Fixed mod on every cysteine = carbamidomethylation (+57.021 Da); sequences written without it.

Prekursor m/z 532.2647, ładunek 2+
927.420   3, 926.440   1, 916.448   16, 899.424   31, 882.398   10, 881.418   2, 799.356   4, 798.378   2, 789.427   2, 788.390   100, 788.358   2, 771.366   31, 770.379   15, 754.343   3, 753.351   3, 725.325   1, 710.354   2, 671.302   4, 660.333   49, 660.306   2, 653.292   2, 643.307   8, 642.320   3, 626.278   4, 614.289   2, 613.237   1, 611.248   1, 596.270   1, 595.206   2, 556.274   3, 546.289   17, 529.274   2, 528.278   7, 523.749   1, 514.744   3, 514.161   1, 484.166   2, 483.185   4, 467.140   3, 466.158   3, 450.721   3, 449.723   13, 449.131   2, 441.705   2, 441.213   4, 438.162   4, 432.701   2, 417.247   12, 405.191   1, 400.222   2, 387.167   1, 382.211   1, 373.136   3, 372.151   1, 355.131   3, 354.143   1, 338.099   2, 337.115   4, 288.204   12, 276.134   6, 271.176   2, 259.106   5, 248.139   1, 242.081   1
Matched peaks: none
Assignment: unknown
Measured neutral mass: 1062.515 Da

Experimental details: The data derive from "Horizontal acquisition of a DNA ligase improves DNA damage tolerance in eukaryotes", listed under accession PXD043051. The analysed material came from Adineta vaga. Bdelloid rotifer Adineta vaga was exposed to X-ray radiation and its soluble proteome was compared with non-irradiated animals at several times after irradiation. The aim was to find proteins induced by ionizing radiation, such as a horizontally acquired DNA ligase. Recorded for this sample: material: whole animal soluble protein extract. Proteins were digested with trypsin. Note that the instrument was timsTOF Pro.